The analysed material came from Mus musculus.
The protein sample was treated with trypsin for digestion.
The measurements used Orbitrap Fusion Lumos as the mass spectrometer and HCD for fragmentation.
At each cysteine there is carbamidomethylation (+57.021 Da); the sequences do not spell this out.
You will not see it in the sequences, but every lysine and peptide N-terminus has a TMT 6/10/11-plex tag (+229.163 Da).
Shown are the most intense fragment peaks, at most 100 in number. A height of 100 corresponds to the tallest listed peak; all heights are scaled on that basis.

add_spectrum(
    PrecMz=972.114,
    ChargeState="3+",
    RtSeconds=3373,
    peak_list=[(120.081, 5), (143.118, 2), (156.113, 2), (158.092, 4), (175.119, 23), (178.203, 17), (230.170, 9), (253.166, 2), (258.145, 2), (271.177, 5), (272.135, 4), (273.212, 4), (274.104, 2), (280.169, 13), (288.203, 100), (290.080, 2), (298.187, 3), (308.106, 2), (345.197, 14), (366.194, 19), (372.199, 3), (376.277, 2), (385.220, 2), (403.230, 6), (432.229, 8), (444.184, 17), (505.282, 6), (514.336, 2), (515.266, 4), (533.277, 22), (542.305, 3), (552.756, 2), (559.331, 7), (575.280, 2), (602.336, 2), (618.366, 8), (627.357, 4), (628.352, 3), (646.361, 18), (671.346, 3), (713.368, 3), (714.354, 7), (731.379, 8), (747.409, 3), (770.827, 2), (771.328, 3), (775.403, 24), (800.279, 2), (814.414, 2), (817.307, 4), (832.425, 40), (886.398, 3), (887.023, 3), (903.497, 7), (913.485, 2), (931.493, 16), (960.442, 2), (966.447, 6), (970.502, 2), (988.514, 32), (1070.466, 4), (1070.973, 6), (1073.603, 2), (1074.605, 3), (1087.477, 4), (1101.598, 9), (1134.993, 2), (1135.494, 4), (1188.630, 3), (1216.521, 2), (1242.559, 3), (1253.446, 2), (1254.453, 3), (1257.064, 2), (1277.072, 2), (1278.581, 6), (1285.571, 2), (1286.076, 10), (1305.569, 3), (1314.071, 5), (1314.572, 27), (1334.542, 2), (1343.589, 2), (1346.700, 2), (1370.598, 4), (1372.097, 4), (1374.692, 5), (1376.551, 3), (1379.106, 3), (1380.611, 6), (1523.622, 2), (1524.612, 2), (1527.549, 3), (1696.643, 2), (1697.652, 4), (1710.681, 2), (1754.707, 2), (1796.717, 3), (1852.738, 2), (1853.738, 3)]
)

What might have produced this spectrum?
DSTIEGVGISGEFCENSGDGDRDIR
ID confidence: 0.99

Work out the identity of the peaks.
- 175.119: y1
- 288.203: y2
- 403.230: y3
- 559.331: y4
- 280.169: y4++
- 731.379: y6
- 366.194: y6++
- 552.756: y10++
- 770.827: y13++
- 1070.466: y20++
- 1134.993: y21++
- 1285.571: y24++
- 345.197: b1
- 432.229: b2
- 533.277: b3
- 646.361: b4
- 775.403: b5
- 832.425: b6
- 931.493: b7
- 988.514: b8
- 1101.598: b9
- 1188.630: b10
- 1374.692: b12
- 1314.071: b23++
- 158.092: y1-NH3
- 271.177: y2-NH3
- 385.220: y3-H2O
- 542.305: y4-NH3
- 713.368: y6-H2O
- 714.354: y6-NH3
- 886.398: y8-NH3
- 1087.477: y10-NH3
- 1216.521: y11-NH3
- 1376.551: y12-NH3
- 1523.622: y13-NH3
- 1796.717: y16-NH3
- 1277.072: y24-NH3++
- 515.266: b3-H2O
- 628.352: b4-H2O
- 814.414: b6-H2O
- 913.485: b7-H2O
- 970.502: b8-H2O
- 1305.569: b23-NH3++
- 505.282: a3
- 618.366: a4
- 747.409: a5
- 903.497: a7
- 1073.603: a9
- 1346.700: a12
- 966.447: parent-NH3+++
- 258.145: GIS internal
- 272.135: DR internal
- 274.104: SGE internal
- 290.080: CE internal
- 308.106: FC internal
- 444.184: DGDR internal
- 120.081: F immonium
- 230.170: tag ion
- 771.328: y13++ isotope
- 1070.973: y20++ isotope
- 1074.605: a9 isotope
- 1135.494: y21++ isotope
- 1524.612: y13-NH3 isotope